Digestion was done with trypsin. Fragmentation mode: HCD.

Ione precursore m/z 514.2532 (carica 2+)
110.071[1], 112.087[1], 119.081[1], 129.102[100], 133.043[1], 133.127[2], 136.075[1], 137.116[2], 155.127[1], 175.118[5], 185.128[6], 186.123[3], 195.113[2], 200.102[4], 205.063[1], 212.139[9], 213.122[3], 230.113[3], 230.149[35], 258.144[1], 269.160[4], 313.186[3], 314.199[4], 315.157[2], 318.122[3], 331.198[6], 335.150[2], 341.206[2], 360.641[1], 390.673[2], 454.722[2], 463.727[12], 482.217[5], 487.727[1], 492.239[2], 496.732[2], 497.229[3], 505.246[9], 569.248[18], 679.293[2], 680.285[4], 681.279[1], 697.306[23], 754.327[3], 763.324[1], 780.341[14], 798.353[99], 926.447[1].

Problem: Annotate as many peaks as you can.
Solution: 175.118: y(1); 335.150: y(2); 482.217: y(3); 569.248: y(4); 697.306: y(5); 798.353: y(6); 926.447: y(7); 463.727: y(7)²⁺; 230.149: b(2); 331.198: b(3); 318.122: y(2)-NH3; 679.293: y(5)-H2O; 680.285: y(5)-NH3; 780.341: y(6)-H2O; 390.673: y(6)-H2O²⁺; 454.722: y(7)-H2O²⁺; 212.139: b(2)-H2O; 213.122: b(2)-NH3; 313.186: b(3)-H2O; 505.246: precursor-H2O²⁺; 230.113: int(TQ); 112.087: immonium R-NH3; 133.043: immonium C(cam)

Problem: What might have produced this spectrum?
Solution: TKTQSFC[Carbamidomethyl]R (99%)